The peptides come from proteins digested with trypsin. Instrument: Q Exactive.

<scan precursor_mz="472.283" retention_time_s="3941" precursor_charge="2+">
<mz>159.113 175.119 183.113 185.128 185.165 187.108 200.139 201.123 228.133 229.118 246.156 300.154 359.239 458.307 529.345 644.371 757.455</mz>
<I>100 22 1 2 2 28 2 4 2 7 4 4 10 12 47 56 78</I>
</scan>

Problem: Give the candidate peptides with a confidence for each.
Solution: SVLDAVLAR (prob. 99%)

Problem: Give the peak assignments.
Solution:
159.113	a2+
175.119	y1+
185.128	int LA
187.108	b2+
201.123	int LD-CO
229.118	int LD
246.156	y2+
300.154	int LDA
359.239	y3+
458.307	y4+
529.345	y5+
644.371	y6+
757.455	y7+

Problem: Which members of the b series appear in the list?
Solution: b2.

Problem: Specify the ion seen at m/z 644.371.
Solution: Ion y6+ is the peak at m/z 644.371: the last 6 residues (DAVLAR), charge 1+.

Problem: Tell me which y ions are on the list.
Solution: y1, y2, y3, y4, y5, y6 and y7.

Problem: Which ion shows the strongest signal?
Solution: Peak m/z 159.113 -> a2+: the first 2 residues (SV), charge 1+, minus CO.